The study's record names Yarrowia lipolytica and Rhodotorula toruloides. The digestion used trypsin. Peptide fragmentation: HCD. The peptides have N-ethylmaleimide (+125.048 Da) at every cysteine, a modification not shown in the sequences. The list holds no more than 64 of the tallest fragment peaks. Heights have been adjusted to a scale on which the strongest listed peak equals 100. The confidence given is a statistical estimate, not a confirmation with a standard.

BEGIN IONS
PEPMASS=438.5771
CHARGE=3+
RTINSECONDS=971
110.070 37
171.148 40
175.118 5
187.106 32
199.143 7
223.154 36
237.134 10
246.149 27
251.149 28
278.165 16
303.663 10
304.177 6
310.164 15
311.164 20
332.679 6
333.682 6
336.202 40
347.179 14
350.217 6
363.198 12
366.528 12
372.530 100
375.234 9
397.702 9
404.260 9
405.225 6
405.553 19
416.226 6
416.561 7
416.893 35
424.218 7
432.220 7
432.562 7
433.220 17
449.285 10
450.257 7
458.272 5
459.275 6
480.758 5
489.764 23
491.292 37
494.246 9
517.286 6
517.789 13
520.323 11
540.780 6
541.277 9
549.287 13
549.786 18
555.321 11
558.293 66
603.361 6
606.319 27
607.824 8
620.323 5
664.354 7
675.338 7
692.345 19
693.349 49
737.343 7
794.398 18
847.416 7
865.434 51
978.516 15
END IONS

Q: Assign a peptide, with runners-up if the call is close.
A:
1) VVHIATSDSTRK (almost certain, 99%)

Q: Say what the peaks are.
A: H immonium 110.070, a2 171.148, b2 199.143, int. HI-CO 223.154, int. VH 237.134, y4++ 246.149, int. HI 251.149, y5++ 303.663, b3 336.202, y6++ 347.179, int. VHI 350.217, y10+++ 372.530, y7++ 397.702, y3 404.260, y11+++ 405.553, y8-H2O++ 424.218, y8++ 433.220, b4 449.285, y9-H2O++ 480.758, y9++ 489.764, y4 491.292, b5 520.323, y10-H2O++ 549.287, y10-H2O++ iso1 549.786, y10++ 558.293, b6-H2O 603.361, y5 606.319, y11++ 607.824, y6-H2O 675.338, y6 693.349, y7 794.398, y8-H2O 847.416, y8 865.434, y9 978.516